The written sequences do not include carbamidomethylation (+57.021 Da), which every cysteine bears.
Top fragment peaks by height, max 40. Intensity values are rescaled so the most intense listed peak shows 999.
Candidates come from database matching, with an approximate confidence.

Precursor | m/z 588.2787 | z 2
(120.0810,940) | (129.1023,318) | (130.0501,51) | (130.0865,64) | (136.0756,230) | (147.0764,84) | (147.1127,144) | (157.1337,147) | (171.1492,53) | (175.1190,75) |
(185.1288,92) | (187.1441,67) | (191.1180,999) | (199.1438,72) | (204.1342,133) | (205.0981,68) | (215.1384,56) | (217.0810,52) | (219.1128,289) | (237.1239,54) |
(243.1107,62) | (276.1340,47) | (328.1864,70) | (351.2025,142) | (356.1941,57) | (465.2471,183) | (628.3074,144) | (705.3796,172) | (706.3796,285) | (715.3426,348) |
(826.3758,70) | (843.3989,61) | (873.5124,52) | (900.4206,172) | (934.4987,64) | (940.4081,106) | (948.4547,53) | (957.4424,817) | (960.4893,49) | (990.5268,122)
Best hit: AFGGQSYNFGK
Match probability: 0.99
Molecular formula: C54H74N14O16; Error: +1.8 ppm; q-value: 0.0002; Residues the ladder does not order: A1-F2
Assignments: 120.08: imm F, 129.10: y1-H2O+, 130.09: y1-NH3+, 136.08: imm Y, 147.11: y1+, 191.12: a2+, 204.13: y2+, 205.10: internal-FG, 219.11: b2+, 243.11: internal-GGQ, 276.13: b3+, 351.20: y3+, 465.25: y4+, 628.31: y5+, 715.34: y6+, 826.38: y7-NH3+, 843.40: y7+, 900.42: y8+, 940.41: y9-NH3+, 957.44: y9+

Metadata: Peptides were produced with trypsin as the protease. The data were collected using HCD fragmentation.